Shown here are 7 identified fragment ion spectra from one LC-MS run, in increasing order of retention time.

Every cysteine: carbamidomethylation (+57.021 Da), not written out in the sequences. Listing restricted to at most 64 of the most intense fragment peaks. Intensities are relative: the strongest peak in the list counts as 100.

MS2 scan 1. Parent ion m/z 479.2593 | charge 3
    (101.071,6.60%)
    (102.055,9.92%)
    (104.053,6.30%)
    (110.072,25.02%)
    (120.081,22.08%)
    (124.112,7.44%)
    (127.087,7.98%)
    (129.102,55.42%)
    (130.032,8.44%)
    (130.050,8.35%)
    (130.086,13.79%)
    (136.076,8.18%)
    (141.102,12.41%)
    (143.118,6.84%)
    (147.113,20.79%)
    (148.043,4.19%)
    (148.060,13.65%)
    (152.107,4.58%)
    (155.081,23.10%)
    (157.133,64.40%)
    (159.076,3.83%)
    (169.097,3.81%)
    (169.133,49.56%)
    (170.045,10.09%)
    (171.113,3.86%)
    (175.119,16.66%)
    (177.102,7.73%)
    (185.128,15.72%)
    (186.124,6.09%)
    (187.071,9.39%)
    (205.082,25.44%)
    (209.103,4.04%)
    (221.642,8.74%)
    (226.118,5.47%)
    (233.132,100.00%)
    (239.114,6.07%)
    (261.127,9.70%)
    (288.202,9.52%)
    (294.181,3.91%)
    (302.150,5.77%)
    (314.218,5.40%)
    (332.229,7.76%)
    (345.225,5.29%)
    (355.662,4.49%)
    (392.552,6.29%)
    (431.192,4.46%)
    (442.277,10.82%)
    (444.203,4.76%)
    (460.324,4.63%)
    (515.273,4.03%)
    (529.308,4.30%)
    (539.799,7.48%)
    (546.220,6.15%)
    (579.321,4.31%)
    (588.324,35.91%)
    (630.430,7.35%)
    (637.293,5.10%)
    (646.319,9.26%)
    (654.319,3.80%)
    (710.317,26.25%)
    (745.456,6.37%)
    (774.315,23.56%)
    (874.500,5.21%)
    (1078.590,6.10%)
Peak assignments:
147.113 → y1 +K
332.229 → y3 +GK
460.324 → y4 +K
630.430 → y6 +GI
745.456 → y7 +D
874.500 → y8 +E
1078.590 → y10 +GF
539.799 → y10(2+)
588.324 → y11(2+) +P
392.552 → y11(3+)
261.127 → b2 +M(+15.99)I
129.102 → y1-H2O
130.086 → y1-NH3
314.218 → y3-H2O
579.321 → y11-H2O(2+)
294.181 → b3-CH4SO
233.132 → a2
302.150 → internal PGF
431.192 → internal PGFE
546.220 → internal PGFED
102.055 → imm E
104.053 → imm M
120.081 → imm F
Candidates: {"M(+15.99)IPGFEDGIKGKK": 0.99}
Matched intensity: 42%
Order not shown by the fragments: M1-I2, G4-F5, G8-I9, G11-K12

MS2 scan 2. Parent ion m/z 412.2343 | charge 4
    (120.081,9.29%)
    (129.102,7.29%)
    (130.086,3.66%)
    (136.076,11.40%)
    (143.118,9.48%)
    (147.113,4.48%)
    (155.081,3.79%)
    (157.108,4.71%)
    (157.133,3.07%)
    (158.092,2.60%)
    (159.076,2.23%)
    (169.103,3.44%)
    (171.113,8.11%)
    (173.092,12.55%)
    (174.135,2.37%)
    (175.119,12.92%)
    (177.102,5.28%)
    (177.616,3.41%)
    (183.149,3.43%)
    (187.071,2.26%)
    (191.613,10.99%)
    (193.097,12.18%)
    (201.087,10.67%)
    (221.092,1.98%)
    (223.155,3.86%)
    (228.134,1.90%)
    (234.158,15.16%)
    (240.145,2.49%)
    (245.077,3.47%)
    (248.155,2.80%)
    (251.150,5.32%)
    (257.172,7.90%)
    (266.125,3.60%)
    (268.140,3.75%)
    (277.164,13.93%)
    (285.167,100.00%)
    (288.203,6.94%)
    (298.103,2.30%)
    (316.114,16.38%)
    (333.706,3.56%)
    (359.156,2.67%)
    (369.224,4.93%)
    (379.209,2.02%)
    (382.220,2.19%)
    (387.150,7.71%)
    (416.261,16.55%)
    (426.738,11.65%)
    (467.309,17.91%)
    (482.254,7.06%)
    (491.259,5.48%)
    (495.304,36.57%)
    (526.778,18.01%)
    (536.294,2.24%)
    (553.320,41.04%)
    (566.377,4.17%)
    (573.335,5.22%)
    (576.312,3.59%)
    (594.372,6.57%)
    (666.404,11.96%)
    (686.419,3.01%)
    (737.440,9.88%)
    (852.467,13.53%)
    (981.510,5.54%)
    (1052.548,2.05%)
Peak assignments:
175.119 → y1 +R
288.203 → y2 +I
416.261 → y3 +Q
553.320 → y4 +H
277.164 → y4(2+)
666.404 → y5 +I
333.706 → y5(2+)
737.440 → y6 +A
369.224 → y6(2+)
852.467 → y7 +D
426.738 → y7(2+)
981.510 → y8 +E
491.259 → y8(2+)
1052.548 → y9 +A
526.778 → y9(2+)
576.312 → y10(2+) +V
285.167 → b2 +RQ
382.220 → b3 +P
191.613 → b3(2+)
495.304 → b4 +L
248.155 → b4(2+)
594.372 → b5 +V
157.108 → y1-H2O
158.092 → y1-NH3
536.294 → y4-NH3
268.140 → b2-NH3
257.172 → a2
467.309 → a4
566.377 → a5
143.118 → internal VA-CO
159.076 → internal DA-CO
171.113 → internal VA
173.092 → internal AE-CO
187.071 → internal DA
201.087 → internal AE
223.155 → internal IH-CO
245.077 → internal ED
251.150 → internal IH
266.125 → internal HQ
298.103 → internal AED-H2O
316.114 → internal AED
379.209 → internal IHQ
387.150 → internal AEDA
Candidates: {"RQPLVAEDAIHQIR": 0.99}
Matched intensity: 81%
Order not shown by the fragments: R1-Q2

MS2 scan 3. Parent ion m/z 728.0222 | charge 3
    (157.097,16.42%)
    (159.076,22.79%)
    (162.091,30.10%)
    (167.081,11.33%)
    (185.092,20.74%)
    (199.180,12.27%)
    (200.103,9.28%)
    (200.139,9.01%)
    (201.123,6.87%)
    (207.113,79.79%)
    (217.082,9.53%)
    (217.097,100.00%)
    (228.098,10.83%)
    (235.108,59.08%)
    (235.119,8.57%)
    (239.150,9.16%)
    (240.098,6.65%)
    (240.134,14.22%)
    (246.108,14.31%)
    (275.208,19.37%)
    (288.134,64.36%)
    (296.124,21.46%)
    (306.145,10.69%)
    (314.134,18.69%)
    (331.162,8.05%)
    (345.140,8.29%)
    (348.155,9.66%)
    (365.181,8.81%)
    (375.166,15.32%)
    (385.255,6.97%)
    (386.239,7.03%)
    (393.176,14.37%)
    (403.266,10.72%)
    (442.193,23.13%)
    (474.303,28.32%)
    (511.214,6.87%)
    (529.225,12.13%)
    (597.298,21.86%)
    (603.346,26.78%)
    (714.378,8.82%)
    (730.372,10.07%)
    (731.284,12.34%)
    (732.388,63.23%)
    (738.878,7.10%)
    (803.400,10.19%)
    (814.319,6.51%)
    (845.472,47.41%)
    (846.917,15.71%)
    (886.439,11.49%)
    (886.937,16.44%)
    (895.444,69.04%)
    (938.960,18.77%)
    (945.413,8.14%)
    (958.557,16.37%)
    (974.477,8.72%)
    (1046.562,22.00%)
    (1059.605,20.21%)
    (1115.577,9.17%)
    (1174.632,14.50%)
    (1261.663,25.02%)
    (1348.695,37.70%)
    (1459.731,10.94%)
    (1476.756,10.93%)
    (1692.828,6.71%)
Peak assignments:
275.208 → y2 +KK
403.266 → y3 +Q
474.303 → y4 +A
603.346 → y5 +E
732.388 → y6 +E
845.472 → y7 +I
958.557 → y8 +L
1059.605 → y9 +T
1174.632 → y10 +D
1261.663 → y11 +S
1348.695 → y12 +S
1476.756 → y13 +Q
738.878 → y13(2+)
803.400 → y14(2+) +E
1692.828 → y15 +S
846.917 → y15(2+)
895.444 → y16(2+) +P
938.960 → y17(2+) +S
974.477 → y18(2+) +A
235.108 → b2 +FS
306.145 → b3 +A
393.176 → b4 +S
385.255 → y3-H2O
386.239 → y3-NH3
714.378 → y6-H2O
1459.731 → y13-NH3
730.372 → y13-NH3(2+)
886.439 → y16-H2O(2+)
886.937 → y16-NH3(2+)
217.097 → b2-H2O
288.134 → b3-H2O
375.166 → b4-H2O
207.113 → a2
365.181 → a4
157.097 → internal SP-CO
159.076 → internal SA
167.081 → internal SP-H2O
185.092 → internal SP
200.103 → internal AQ
217.082 → internal SE
228.098 → internal SAS-H2O
246.108 → internal SAS
296.124 → internal PSE-H2O
314.134 → internal PSE
345.140 → internal SEQ
442.193 → internal PSEQ
529.225 → internal PSEQS
Candidates: {"FSASPSEQSSDTLIEEAQKK": 0.99}
Matched intensity: 84%
Order not shown by the fragments: F1-S2

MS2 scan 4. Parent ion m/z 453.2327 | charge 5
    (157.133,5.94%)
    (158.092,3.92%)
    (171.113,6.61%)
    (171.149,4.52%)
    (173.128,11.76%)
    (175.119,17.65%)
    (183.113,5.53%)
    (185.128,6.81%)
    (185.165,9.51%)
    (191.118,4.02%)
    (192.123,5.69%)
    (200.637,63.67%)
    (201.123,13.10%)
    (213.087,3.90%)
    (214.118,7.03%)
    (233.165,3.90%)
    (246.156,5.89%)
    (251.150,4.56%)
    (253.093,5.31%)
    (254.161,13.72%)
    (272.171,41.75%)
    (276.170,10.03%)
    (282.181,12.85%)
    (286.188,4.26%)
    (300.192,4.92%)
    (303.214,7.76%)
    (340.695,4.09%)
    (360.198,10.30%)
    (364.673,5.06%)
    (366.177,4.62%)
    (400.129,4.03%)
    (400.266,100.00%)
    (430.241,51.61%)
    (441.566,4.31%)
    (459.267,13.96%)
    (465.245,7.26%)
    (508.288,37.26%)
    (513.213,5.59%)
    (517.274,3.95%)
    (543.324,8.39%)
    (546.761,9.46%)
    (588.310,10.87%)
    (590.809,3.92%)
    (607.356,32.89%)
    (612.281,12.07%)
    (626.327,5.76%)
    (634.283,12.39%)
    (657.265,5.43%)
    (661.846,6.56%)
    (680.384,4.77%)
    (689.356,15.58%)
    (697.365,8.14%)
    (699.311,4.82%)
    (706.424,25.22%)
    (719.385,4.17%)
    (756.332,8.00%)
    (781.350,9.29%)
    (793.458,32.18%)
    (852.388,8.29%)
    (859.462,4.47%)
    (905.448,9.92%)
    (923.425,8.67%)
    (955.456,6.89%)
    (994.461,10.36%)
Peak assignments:
303.214 → y2 +RK
400.266 → y3 +P
200.637 → y3(2+)
719.385 → y6 +GFD
360.198 → y6(2+)
905.448 → y8 +GE
517.274 → y9(2+) +K
590.809 → y10(2+) +F
626.327 → y11(2+) +A
661.846 → y12(2+) +A
441.566 → y12(3+)
697.365 → y13(2+) +A
465.245 → y13(3+)
657.265 → b6
756.332 → b7 +V
286.188 → y2-NH3
192.123 → y3-NH3(2+)
923.425 → b18-NH3(2+)
214.118 → internal AAA
366.177 → internal DHL
400.129 → internal M(+15.99)DH
513.213 → internal M(+15.99)DHL
Candidates: {"GSM(+15.99)DHLVIAAAFKGEGFDPRK": 0.99}
Matched intensity: 36%
Order not shown by the fragments: G1-L6, G14-E15, G16-D18, R20-K21

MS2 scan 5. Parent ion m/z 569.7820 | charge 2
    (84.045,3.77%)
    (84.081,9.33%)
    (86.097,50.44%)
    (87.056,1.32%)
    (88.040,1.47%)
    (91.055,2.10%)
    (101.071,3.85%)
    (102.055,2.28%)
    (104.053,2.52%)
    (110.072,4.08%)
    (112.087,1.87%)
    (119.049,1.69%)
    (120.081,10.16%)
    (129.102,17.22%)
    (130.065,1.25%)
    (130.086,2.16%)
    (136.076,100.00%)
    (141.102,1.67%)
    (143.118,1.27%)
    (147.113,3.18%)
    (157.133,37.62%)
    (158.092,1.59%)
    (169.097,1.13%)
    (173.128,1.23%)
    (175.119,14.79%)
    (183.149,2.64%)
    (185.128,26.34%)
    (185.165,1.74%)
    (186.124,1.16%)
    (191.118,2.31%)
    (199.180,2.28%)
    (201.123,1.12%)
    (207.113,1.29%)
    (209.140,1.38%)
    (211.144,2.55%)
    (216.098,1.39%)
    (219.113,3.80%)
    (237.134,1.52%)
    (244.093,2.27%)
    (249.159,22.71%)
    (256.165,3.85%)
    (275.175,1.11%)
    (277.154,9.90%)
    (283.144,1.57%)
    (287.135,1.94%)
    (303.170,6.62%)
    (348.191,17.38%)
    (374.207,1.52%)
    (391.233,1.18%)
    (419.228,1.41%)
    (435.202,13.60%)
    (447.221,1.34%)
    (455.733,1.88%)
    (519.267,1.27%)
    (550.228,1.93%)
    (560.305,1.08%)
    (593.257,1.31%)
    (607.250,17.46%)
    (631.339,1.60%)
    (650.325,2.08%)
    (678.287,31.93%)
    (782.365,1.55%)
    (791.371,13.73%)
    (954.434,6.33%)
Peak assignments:
175.119 → y1 +R
435.202 → y3 +ME
550.228 → y4 +D
607.250 → y5 +G
678.287 → y6 +A
791.371 → y7 +L
954.434 → y8 +Y
185.128 → b2 +AL
348.191 → b3 +Y
158.092 → y1-NH3
287.135 → y2-NH3
157.133 → a2
244.093 → internal AGD
249.159 → internal LY-CO
277.154 → internal LY
84.045 → imm E-H2O
86.097 → imm L/I
88.040 → imm D
102.055 → imm E
104.053 → imm M
112.087 → imm R-NH3
136.076 → imm Y
Candidates: {"ALYLAGDMER": 0.99}
Matched intensity: 77%
Order not shown by the fragments: A1-L2, M8-E9
Probably co-isolated: HVINADVSQLALDNAK (3+), giving y1 147.113, b2 237.134, y4 447.221, y5 560.305, y6 631.339, b6 650.325

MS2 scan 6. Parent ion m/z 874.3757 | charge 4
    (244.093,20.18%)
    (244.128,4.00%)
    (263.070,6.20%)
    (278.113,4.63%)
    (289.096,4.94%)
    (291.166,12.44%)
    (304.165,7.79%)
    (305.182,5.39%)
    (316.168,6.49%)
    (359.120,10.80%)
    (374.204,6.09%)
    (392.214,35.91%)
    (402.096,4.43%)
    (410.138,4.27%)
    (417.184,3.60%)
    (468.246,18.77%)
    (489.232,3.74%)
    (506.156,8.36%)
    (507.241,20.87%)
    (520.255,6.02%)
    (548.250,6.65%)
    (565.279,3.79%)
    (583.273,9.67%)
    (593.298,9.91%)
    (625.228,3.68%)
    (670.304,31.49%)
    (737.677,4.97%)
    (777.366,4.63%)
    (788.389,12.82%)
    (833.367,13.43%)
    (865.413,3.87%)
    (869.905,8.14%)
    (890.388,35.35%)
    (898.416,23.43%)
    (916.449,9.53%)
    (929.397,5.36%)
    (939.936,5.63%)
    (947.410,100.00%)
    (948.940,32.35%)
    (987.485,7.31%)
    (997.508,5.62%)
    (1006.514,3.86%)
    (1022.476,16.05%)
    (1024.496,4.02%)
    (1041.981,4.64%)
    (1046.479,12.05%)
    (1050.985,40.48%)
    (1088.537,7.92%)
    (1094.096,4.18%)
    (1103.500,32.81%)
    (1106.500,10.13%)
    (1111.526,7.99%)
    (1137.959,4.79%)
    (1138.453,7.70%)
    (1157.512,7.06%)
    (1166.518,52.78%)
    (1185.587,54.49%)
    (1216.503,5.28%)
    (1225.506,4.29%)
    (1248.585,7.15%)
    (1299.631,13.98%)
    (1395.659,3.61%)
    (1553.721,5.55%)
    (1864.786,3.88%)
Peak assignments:
291.166 → y3 +GSK
392.214 → y4 +T
507.241 → y5 +D
670.304 → y6 +Y
833.367 → y7 +Y
417.184 → y7(2+)
890.388 → y8 +G
947.410 → y9 +G
1046.479 → y10 +V
1103.500 → y11 +G
244.093 → b2 +NE
359.120 → b3 +D
506.156 → b4 +M(+15.99)
374.204 → y4-H2O
489.232 → y5-H2O
929.397 → y9-H2O
1137.959 → b20-H2O(2+)
1138.453 → b20-NH3(2+)
1216.503 → b22-NH3(2+)
244.128 → internal KD
263.070 → internal DM(+15.99)
278.113 → internal GGY
410.138 → internal DM(+15.99)F
Candidates: {"NEDM(+15.99)FAFDSM(+15.99)HKDQFSVSGSVGVGGYYDTGSK": 0.90}
Matched intensity: 46%
Order not shown by the fragments: N1-E2, F5-V21, G30-K32

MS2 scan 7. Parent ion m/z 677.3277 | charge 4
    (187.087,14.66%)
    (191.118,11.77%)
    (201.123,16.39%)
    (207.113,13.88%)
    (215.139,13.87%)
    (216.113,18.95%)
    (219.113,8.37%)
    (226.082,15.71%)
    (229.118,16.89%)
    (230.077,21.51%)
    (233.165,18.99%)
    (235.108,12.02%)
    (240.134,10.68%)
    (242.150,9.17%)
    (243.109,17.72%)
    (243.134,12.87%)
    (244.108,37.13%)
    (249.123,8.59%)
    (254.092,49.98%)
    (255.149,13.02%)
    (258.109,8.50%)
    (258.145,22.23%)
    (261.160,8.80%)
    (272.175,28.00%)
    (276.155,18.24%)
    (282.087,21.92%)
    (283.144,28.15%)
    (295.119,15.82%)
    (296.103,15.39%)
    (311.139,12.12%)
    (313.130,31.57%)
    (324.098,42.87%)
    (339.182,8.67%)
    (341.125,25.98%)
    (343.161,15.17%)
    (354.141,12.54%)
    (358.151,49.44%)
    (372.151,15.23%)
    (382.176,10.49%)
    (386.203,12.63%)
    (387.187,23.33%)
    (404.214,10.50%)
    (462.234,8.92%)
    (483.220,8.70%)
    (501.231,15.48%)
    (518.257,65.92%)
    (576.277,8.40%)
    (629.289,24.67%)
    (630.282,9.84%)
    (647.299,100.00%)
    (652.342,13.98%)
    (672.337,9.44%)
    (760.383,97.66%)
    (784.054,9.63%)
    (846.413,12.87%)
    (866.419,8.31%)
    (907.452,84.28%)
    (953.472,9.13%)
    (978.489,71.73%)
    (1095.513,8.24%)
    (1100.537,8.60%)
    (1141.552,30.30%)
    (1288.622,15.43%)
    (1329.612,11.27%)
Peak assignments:
276.155 → y2 +EK
404.214 → y3 +Q
518.257 → y4 +N
647.299 → y5 +E
760.383 → y6 +L
907.452 → y7 +F
978.489 → y8 +A
1141.552 → y9 +Y
1288.622 → y10 +F
866.419 → y14(2+)
358.151 → b3 +NGW
258.145 → y2-H2O
386.203 → y3-H2O
387.187 → y3-NH3
501.231 → y4-NH3
629.289 → y5-H2O
341.125 → b3-NH3
191.118 → internal AF-CO
201.123 → internal ID-CO
207.113 → internal YA-CO
215.139 → internal LE-CO
216.113 → internal GW-CO
219.113 → internal AF
229.118 → internal ID
230.077 → internal DN
233.165 → internal FL-CO
235.108 → internal YA
243.109 → internal NQ
243.134 → internal LE
244.108 → internal GW
258.109 → internal QE
261.160 → internal FL
283.144 → internal FY-CO
311.139 → internal FY
343.161 → internal IDN
354.141 → internal ENQ-H2O
372.151 → internal ENQ
382.176 → internal FYA
462.234 → internal FKAD
Candidates: {"NGWIDNFKADKEFYAFLENQEK": 0.99}
Matched intensity: 72%
Order not shown by the fragments: N1-W3, I4-K8, A9-E12, E21-K22

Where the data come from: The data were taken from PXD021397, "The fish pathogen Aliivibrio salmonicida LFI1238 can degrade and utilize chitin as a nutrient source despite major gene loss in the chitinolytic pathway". The sample comes from Aliivibrio salmonicida LFI1238. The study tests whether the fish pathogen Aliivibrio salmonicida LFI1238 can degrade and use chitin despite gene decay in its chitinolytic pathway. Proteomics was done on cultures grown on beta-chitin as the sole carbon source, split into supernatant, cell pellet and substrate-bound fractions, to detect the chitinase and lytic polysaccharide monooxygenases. Recorded for this sample: strain: LFI1238; medium: minimal medium with 1% beta-chitin as sole carbon source; time: mid-exponential phase. Protein digestion was performed with trypsin. The mass spectrometer used was Q Exactive, with HCD as the fragmentation method.